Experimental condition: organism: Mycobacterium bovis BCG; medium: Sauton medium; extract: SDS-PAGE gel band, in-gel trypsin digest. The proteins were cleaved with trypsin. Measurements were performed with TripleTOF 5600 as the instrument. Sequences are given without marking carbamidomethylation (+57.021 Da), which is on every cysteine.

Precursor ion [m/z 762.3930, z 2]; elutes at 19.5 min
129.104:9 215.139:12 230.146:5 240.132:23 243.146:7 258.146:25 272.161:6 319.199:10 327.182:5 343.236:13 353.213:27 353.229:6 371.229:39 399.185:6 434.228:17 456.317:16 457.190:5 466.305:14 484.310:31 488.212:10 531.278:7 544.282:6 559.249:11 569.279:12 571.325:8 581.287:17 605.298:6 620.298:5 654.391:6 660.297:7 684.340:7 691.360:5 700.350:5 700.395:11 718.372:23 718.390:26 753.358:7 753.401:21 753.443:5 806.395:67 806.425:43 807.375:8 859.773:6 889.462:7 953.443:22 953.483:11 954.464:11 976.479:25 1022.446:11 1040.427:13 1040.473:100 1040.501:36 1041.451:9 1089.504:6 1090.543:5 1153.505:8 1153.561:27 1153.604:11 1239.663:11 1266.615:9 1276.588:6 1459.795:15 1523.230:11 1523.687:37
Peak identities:
319.199 y_3 +ATK
434.228 y_4 +D
581.287 y_5 +F
806.395 y_7 +PQ
953.443 y_8 +M[Oxidation]
1040.473 y_9 +S
1153.561 y_10 +I
1266.615 y_11 +L
684.340 y_12 2+ +T
258.146 b_3 +GVT
371.229 b_4 +L
484.310 b_5 +I
571.325 b_6 +S
718.372 b_7 +M[Oxidation]
1090.543 b_10 +PQF
1276.588 b_12 +DA
691.360 y_6-H2O
1022.446 y_9-H2O
240.132 b_3-H2O
353.213 b_4-H2O
466.305 b_5-H2O
700.350 b_7-H2O
129.104 a_2
230.146 a_3
343.236 a_4
456.317 a_5
753.401 parent-H2O 2+
215.139 int. TL
488.212 int. PQFD
559.249 int. PQFDA
660.297 int. PQFDAT
Possible identities:
1. GVTLISM[Oxidation]PQFDATK | 99%
Molecular formula: C67H110N16O22S; Precursor mass error: +0.9 ppm; Bonds covered: 10 of 13; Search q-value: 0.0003; Stretches of unproven order: G1-V2, P8-Q9, T13-K14